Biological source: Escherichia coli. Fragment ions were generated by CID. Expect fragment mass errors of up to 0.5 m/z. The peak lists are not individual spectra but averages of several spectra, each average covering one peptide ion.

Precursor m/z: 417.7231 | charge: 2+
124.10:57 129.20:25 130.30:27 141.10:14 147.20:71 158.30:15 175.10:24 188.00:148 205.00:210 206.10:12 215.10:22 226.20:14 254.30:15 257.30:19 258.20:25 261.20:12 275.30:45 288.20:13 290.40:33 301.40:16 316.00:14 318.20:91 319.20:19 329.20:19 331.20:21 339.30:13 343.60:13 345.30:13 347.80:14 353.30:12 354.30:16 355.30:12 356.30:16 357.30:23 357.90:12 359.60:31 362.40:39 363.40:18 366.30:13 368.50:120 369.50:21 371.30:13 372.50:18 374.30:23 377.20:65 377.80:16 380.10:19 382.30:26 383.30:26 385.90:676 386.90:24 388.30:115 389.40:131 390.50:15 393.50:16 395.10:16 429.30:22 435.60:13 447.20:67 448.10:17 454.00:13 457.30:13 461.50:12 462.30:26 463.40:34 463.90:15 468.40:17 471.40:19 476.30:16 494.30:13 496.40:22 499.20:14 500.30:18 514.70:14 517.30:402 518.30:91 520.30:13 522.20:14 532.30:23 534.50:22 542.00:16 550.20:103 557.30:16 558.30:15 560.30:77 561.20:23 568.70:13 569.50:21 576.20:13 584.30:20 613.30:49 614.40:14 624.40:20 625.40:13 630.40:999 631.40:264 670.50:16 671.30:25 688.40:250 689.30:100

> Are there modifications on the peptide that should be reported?
Affirmative: oxidation on M2.

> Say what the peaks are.
- y1, 147.20
- b2, 205.00
- y2-NH3, 258.20
- y2, 275.30
- b3, 318.20
- y3, 388.30
- y6++, 389.40
- b4-H2O, 429.30
- b4, 447.20
- b4 isotope, 448.10
- y4, 517.30
- y4 isotope, 518.30
- a5, 532.30
- b5, 560.30
- b5 isotope, 561.20
- y5, 630.40
- y5 isotope, 631.40
- b6-NH3, 671.30
- b6, 688.40
- b6 isotope, 689.30

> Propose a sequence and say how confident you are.
* GM(+15.99)IELQK (confidence 99%)